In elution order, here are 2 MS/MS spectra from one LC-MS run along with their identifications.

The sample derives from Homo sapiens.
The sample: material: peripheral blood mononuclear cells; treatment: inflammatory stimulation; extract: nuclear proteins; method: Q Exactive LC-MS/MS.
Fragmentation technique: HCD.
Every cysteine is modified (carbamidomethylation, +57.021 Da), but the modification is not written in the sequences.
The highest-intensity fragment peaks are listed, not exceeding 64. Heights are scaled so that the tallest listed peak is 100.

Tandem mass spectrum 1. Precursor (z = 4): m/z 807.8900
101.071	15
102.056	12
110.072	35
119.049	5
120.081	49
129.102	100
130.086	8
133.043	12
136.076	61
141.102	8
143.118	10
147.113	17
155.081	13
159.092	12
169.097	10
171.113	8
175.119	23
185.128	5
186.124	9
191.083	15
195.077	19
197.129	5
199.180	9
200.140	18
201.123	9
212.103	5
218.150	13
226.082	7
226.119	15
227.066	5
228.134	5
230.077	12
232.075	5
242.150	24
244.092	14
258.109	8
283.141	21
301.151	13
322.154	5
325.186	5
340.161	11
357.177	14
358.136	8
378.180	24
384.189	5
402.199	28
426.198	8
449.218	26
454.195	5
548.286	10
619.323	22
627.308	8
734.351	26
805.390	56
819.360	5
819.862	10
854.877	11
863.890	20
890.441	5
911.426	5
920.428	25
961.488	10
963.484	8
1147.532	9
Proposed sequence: DGKTPGAVNACHLSCSALLQDNIADAVACAK isolated at M+1
Match probability: 90%
Calculated monoisotopic mass: 3226.5169 Da
Species: Homo sapiens
Observed mass: 3227.531 Da (M+1 peak)
Residues whose order the peaks leave open: D1-K3, P5-A7, V8-A17, L19-Q20, D21-I23
Fragment assignments:
y1-H2O+	129.102
y8+	805.390
immonium H	110.072
b4+	402.199
y7+	734.351
y4+	449.218
b18++	920.428
y3+	378.180
LQ internal	242.150
y6+	619.323
b3-H2O+	283.141
b17++	863.890
y2-H2O+	200.140
y1+	147.113
PGA internal	226.119
immonium Q	101.071
QD internal	244.092
LQD internal	357.177
PG internal	155.081
b3+	301.151
y2+	218.150
DN internal	230.077
immonium C(cam)	133.043
b17-H2O++	854.877
y5+	548.286
AV-CO internal	143.118
b16-NH3++	819.862
y11+	1147.532
GK internal	186.124
y2-NH3+	201.123
b7+	627.308
ADA internal	258.109
y1-NH3+	130.086
AV internal	171.113
QDN internal	358.136
AL internal	185.128
NI internal	228.134
b18-H2O++	911.426
b4-H2O+	384.189
PGAV internal	325.186
b16-H2O++	819.360
AC internal	232.075

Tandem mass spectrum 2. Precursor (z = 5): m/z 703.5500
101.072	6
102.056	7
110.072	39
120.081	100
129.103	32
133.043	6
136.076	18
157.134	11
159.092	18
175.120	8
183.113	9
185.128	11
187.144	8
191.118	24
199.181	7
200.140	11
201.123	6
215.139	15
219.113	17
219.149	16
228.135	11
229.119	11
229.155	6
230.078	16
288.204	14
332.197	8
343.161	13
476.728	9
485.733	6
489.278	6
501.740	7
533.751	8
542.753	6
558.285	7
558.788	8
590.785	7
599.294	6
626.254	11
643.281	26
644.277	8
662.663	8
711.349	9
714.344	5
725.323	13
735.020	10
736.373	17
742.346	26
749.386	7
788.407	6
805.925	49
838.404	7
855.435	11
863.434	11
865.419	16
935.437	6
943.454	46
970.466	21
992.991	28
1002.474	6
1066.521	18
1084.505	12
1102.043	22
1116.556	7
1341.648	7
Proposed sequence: QNRDEVLDNLLAFVCDIRPEIHENYRING isolated at M+1
Match probability: 85%
Not ruled out: something unlisted (15%)
Calculated monoisotopic mass: 3511.7266 Da
Species: Homo sapiens
Observed mass: 3512.714 Da (M+1 peak)
Residues whose order the peaks leave open: Q1-E5, P19-E20, N24-G29
Fragment assignments:
immonium F	120.081
y13++	805.925
y15++	943.454
immonium H	110.072
y16++	992.991
b6+	742.346
b5+	643.281
AF-CO internal	191.118
y18++	1102.043
b8+	970.466
y17++	1066.521
immonium Y	136.076
y6+	736.373
AF internal	219.113
y7+	865.419
DN internal	230.078
b6-NH3+	725.323
LDN internal	343.161
b9+	1084.505
b5-NH3+	626.254
b7+	855.435
y14++	863.434
NL-CO internal	200.140
LA-CO internal	157.134
NL internal	228.135
EV internal	229.119
LA internal	185.128
y18+++	735.020
b8-H2O++	476.728
y17+++	711.349
LAF internal	332.197
y9++ 13C	558.788
b9-H2O++	533.751
y9++	558.285
y8++	501.740
immonium E	102.056
y11+	1341.648
b10-NH3++	590.785
b7-NH3+	838.404
y12++	749.386
b9++	542.753
a1+	101.072
b10++	599.294
y8+	1002.474
immonium C(cam)	133.043
EV-CO internal	201.123
b8++	485.733